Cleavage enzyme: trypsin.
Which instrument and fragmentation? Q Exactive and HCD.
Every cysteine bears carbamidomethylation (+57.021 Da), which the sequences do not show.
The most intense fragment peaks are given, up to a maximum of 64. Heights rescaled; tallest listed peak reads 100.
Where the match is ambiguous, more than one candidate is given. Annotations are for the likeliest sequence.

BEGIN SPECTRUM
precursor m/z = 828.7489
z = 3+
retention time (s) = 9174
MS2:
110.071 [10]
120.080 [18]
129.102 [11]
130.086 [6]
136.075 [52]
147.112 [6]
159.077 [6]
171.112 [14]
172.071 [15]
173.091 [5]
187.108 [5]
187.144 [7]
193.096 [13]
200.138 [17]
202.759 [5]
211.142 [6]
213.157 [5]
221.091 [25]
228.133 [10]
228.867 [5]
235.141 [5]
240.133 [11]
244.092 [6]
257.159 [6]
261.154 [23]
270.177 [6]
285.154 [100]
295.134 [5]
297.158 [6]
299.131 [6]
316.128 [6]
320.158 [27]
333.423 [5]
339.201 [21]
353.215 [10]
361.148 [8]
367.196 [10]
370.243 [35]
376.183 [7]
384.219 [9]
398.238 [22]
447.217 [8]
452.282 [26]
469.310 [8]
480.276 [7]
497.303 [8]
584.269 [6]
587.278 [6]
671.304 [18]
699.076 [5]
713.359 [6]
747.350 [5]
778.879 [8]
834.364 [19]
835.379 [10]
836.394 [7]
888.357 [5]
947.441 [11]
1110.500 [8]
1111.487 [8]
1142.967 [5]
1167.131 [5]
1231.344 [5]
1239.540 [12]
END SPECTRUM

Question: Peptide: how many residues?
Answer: It has 23 residues.

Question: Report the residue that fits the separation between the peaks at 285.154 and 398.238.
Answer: Delta = 113.084; match: leucine or isoleucine (L/I) (residue mass 113.084).

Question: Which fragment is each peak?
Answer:
285.154,b3
136.075,Imm-Y
370.243,a4
320.158,internal VGY
221.091,internal GY
261.154,y2
398.238,b4
834.364,y7
671.304,y6
200.138,internal NL-28
172.071,internal GN
171.112,b2
193.096,internal GY-28
1239.540,y10
129.102,y1-18
947.441,y8
110.071,Imm-H
228.133,internal NL
384.219,internal GNLV
469.310,a5
447.217,y4
497.303,b5
1110.500,y9
480.276,b5-17
376.183,y3
270.177,internal LVG
584.269,y5
257.159,a3
130.086,y1-17
147.112,y1
159.077,internal SA
747.350,y13-17(2+)
187.108,internal VS
213.157,internal LV

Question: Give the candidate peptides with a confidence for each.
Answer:
* LGNLVGYVSAGTIEYLYSHADNK [confident]